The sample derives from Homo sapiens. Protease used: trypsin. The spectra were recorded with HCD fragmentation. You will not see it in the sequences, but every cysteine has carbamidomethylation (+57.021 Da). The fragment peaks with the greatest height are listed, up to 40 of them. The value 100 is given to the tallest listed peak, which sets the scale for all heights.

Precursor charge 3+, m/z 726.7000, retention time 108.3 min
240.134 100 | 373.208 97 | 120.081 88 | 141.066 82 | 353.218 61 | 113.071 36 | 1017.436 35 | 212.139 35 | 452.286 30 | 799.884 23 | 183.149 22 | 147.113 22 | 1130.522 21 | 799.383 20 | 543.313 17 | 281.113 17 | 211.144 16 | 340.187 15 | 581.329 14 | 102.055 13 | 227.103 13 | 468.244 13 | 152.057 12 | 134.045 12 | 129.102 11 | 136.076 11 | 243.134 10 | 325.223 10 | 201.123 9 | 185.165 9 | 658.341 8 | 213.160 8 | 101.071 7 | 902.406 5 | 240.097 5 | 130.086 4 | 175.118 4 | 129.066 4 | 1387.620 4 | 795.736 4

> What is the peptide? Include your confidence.
- (+43.01)-PVIVEPLEQLDDEDGLPEK [firm]

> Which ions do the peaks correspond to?
- immonium Q, 101.071
- immonium E, 102.055
- a1+, 113.071
- y1-H2O+, 129.102
- y1-NH3+, 130.086
- b1+, 141.066
- y1+, 147.113
- PL-CO internal, 183.149
- VI-CO internal, 185.165
- PL internal, 211.144
- a2+, 212.139
- VI internal, 213.160
- EP internal, 227.103
- b2+, 240.134
- LE internal, 243.134
- a3+, 325.223
- EPL internal, 340.187
- b3+, 353.218
- y3+, 373.208
- b4+, 452.286
- PLEQ internal, 468.244
- y5+, 543.313
- b5+, 581.329
- y6+, 658.341
- y14++, 799.383
- y14++ isotope, 799.884
- y8+, 902.406
- y9+, 1017.436
- y10+, 1130.522
- y12+, 1387.620